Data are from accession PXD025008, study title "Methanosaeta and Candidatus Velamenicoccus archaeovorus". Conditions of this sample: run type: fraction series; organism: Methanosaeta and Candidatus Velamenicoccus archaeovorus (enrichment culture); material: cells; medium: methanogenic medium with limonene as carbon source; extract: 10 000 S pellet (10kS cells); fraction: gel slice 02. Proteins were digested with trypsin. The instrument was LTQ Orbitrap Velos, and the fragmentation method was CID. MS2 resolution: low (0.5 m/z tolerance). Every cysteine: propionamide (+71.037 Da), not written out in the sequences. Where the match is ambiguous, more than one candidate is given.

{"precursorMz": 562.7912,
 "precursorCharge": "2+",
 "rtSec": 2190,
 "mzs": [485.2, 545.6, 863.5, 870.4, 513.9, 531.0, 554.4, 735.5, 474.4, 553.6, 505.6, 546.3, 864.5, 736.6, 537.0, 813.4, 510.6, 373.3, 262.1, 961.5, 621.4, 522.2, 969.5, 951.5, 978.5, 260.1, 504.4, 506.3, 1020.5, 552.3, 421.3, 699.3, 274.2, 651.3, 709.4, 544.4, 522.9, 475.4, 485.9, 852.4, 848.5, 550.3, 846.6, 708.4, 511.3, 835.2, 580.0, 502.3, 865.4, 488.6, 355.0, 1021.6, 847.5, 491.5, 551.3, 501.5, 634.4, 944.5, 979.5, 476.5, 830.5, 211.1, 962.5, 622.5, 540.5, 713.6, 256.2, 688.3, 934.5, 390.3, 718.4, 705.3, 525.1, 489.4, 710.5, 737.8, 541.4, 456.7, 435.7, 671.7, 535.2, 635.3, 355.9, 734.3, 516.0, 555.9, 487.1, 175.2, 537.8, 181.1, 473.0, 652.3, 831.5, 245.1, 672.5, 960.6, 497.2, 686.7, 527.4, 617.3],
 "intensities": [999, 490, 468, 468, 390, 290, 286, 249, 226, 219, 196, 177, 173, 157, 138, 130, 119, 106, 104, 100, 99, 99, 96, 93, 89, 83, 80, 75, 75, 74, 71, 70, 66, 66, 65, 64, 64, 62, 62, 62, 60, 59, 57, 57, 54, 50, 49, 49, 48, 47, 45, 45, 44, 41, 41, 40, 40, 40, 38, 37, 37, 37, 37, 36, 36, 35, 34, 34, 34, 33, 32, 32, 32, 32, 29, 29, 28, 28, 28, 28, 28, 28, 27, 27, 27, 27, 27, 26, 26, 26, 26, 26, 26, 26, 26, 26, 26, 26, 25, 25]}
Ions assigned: b2-NH3 245.1, y2 260.1, b2 262.1, y3 373.3, b3 390.3, y4 474.4, y4 M+1 475.4, precursor-H2O(2+) 553.6, y5 621.4, y5 M+1 622.5, b5 651.3, b5 M+1 652.3, y6-NH3 718.4, b6-H2O 734.3, y6 735.5, y7 863.5, y7 M+1 864.5, b8-NH3 961.5, b8-NH3 M+1 962.5, b8 978.5, b8 M+1 979.5
Top hit: NM(+15.99)QNFTLLK
Confidence: 0.99
Modifications: oxidation on M2
Error: -1.5 ppm
Matched intensity: 25%
Cleavages seen: 7 of 8
Measured neutral mass: 1123.568 Da
Stretches of unproven order: N1-M2